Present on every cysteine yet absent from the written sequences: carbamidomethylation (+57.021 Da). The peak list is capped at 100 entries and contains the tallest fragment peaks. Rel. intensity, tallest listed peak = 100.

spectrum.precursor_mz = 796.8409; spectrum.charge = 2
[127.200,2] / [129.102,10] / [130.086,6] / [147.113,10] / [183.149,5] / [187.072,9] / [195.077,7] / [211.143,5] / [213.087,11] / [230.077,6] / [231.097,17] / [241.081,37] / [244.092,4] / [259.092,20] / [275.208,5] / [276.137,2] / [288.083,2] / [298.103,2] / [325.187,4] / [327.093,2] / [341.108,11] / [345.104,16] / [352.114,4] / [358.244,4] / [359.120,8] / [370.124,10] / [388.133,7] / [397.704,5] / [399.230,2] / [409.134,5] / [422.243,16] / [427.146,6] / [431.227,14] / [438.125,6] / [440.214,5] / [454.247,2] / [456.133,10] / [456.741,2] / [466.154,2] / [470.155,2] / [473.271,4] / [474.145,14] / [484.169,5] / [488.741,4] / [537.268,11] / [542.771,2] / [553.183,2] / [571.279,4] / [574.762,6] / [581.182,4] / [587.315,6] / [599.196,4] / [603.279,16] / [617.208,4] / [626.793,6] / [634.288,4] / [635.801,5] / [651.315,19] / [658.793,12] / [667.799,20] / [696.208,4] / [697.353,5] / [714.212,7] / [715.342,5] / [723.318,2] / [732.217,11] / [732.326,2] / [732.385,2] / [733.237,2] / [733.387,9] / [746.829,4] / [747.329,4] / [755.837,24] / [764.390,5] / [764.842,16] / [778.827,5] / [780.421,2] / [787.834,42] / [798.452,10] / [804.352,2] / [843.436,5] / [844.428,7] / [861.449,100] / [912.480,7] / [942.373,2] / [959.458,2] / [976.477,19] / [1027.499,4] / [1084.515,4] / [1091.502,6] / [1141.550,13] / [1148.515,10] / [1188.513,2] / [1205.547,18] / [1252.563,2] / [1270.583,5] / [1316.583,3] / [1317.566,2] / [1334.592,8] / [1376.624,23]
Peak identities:
y1 +K	147.113
y2 +K	275.208
y3 +M[Oxidation]	422.243
y4 +D	537.268
y5 +N	651.315
y6 +L	764.390
y7 +P	861.449
y7++	431.227
y8 +D	976.477
y8++	488.741
y9 +D	1091.502
y10 +G	1148.515
y10++	574.762
y11 +G	1205.547
y11++	603.279
y12 +E	1334.592
y12++	667.799
y13++ +E	732.326
b2 +EE	259.092
b3 +E	388.133
b6 +GGD	617.208
b9 +DPL	942.373
y1-H2O	129.102
y1-NH3	130.086
y3-CH4SO	358.244
y4-CH4SO	473.271
y5-CH4SO	587.315
y5-NH3	634.288
y7-H2O	843.436
y7-NH3	844.428
y7-CH4SO++	399.230
y8-CH4SO	912.480
y8-NH3	959.458
y8-CH4SO++	456.741
y9-CH4SO	1027.499
y10-CH4SO++	542.771
y11-CH4SO	1141.550
y11-NH3	1188.513
y11-CH4SO++	571.279
y12-CH4SO	1270.583
y12-H2O	1316.583
y12-NH3	1317.566
y12-CH4SO++	635.801
y12-H2O++	658.793
y13-H2O++	723.318
b2-H2O	241.081
b3-H2O	370.124
b4-H2O	427.146
b5-H2O	484.169
b6-H2O	599.196
b7-H2O	714.212
a2	231.097
precursor-CH4SO++	764.842
precursor-H2O++	787.834
internal-PL-CO	183.149
internal-EG	187.072
internal-PL	211.143
internal-DP	213.087
internal-ND	230.077
internal-EGG	244.092
internal-M[Oxidation]K	276.137
internal-GDD	288.083
internal-PLN	325.187
internal-GGDD	345.104
internal-EGGD	359.120
internal-DPLN	440.214
internal-PLNDM[Oxidation]K	715.342
Rank 1: EEEGGDDPLNDM[Oxidation]KK, probability 0.99
PTMs: oxidation on M12
Chemical formula: C63H101N17O29S
Calculated mass: 1591.6672 Da
Precursor error: +0.0 ppm
Backbone bonds with an ion: 13 of 13
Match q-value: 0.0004
Measured neutral mass: 1591.667 Da
Termini: one end was not made by the enzyme

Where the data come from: Enzyme used for proteolysis: trypsin. Ions fragmented via HCD.